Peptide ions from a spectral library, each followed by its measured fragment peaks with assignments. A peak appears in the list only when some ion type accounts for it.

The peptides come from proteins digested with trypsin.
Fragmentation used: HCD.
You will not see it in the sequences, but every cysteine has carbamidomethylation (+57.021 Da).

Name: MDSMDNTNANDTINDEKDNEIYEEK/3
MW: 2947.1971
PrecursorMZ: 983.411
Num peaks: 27
219.080 32 a2
247.075 77 b2
258.146 24 y2-H2O
276.156 37 y2
316.097 44 b3-H2O
334.107 100 b3
387.190 21 y3-H2O
405.199 24 y3
449.136 14 internal-DSMD
568.265 61 y4
681.351 14 y5
763.347 17 y12^2
870.396 34 y14^2
924.431 24 y7
1020.456 21 y17^2
1039.458 28 y8
1077.495 34 y18^2
1127.999 20 y19^2
1128.500 30 y19^2+i
1167.547 15 y9
1176.514 23 y20-NH3^2
1185.014 24 y20^2
1233.542 15 y21-H2O^2
1242.537 27 y21^2
1296.594 28 y10
1411.644 18 y11
1525.680 52 y12
Confidence: 99%

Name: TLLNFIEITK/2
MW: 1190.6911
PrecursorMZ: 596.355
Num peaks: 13
129.103 16 y1-H2O
130.086 14 y1-NH3
147.113 20 y1
187.145 100 a2
215.140 36 b2
361.245 8 y3
375.204 12 internal-LNF
490.290 13 y4
504.245 13 internal-NFIE
603.373 7 y5
750.437 13 y6
864.492 25 y7
977.571 27 y8
Confidence: 98%